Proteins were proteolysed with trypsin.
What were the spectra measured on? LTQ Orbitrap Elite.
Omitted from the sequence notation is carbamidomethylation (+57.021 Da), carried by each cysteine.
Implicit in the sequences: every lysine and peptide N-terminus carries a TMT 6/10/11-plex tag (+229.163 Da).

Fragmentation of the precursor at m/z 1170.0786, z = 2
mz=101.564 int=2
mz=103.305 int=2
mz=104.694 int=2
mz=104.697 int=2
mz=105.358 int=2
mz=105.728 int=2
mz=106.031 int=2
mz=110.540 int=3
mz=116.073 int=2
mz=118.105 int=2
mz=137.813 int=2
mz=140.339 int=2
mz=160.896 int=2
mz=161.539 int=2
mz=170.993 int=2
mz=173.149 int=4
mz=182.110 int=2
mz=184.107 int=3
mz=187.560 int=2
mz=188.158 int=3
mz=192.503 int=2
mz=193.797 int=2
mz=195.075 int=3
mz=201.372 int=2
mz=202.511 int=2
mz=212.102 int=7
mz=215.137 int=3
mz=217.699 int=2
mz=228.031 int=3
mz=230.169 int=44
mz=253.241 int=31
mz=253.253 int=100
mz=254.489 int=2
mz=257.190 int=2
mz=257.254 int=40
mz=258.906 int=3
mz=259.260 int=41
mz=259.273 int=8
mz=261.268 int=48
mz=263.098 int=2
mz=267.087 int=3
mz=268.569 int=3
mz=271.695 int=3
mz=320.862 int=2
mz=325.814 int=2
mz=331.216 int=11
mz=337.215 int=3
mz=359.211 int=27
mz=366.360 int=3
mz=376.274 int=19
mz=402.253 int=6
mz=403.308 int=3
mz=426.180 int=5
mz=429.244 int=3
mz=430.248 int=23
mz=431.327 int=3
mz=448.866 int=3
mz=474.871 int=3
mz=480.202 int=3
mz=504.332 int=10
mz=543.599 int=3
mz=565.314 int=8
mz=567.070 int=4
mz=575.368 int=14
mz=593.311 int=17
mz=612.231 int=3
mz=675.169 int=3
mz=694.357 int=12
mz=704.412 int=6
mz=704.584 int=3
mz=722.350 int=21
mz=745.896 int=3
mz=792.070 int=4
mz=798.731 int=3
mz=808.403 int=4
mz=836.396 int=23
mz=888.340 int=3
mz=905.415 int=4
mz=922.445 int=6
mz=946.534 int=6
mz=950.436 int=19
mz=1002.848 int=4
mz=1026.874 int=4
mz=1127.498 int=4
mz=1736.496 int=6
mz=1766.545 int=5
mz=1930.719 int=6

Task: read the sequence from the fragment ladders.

The neutral mass calculated from the precursor m/z 1170.0786 and charge 2+ is 2338.143 Da.

Beginning at water plus a proton (19.018), read the y ions from the C-terminus:
y1 376.274: +357.256 = K(+229.16)
y2 504.332: +128.058 = Q
y3 575.368: +71.036 = A
y4 704.412: +129.044 = E
y6 946.534: +242.122 = a gap (could be E + L/I, in either order)
MH+ minus the last y ion: 1392.62 = a gap, not read here

In the b series, reading runs from the N-terminus and begins at a proton (1.007):
b1 359.211: +358.204 = E with the terminal +229.16
b2 430.248: +71.037 = A
b3 593.311: +163.063 = Y
b4 722.350: +129.039 = E
b5 836.396: +114.046 = N
b6 950.436: +114.040 = N

Between the cleavages of b 950.436 and y 946.534, by the precursor mass: 443.19 = a gap, not read here

Combined: EAYENN<443.19><242.122>EAQK. These steps give only the mass of each gap.

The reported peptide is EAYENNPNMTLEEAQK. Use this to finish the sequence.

- PNMT: calculated 443.184, observed 443.19
- LE: calculated 242.127, observed 242.122
Total: 2338.152 Da calculated, 2338.143 Da from the precursor.

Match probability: 0.99
Assignments: 376.274 -> y1; 504.332 -> y2; 575.368 -> y3; 704.412 -> y4; 946.534 -> y6; 359.211 -> b1; 430.248 -> b2; 593.311 -> b3; 722.350 -> b4; 836.396 -> b5; 950.436 -> b6; 331.216 -> a1; 402.253 -> a2; 565.314 -> a3; 694.357 -> a4; 808.403 -> a5; 922.445 -> a6; 230.169 -> cleaved tag